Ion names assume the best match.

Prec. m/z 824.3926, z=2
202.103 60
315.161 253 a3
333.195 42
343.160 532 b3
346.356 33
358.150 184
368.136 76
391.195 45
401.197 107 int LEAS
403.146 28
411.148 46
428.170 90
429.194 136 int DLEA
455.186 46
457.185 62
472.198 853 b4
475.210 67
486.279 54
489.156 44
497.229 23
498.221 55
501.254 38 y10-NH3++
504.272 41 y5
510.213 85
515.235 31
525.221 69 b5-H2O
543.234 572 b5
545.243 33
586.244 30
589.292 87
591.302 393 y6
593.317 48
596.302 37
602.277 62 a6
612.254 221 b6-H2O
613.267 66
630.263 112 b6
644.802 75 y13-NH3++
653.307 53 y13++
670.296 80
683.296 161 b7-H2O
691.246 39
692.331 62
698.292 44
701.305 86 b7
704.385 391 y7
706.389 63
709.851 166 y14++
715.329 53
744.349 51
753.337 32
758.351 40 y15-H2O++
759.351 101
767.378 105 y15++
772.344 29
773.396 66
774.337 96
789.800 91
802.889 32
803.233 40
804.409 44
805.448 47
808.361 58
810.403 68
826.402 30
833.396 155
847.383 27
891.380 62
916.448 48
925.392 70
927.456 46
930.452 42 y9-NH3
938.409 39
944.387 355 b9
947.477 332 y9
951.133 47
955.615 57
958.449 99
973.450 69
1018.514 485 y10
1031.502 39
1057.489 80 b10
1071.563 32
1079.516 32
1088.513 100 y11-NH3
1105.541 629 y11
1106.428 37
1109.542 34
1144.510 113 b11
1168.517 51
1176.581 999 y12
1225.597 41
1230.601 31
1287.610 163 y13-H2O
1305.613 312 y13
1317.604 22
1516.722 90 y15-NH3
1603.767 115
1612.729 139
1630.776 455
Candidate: (carb)-ADLEASANELSTAQGK
How sure: 90%
Lower-ranked matches: none
Calculated mass: 1646.7748 Da
Precursor error: -2.5 ppm
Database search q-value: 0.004
Organism: Periconia digitata
Residues the ladder does not order: N8-E9, T12-K16

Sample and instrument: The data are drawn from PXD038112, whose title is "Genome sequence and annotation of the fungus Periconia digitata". The sample derives from Periconia digitata. Experimental condition: strain: Y3 (CNCM I-4278); material: mycelium. Digestion of the proteins employed trypsin. Measurements were performed with timsTOF Pro as the instrument.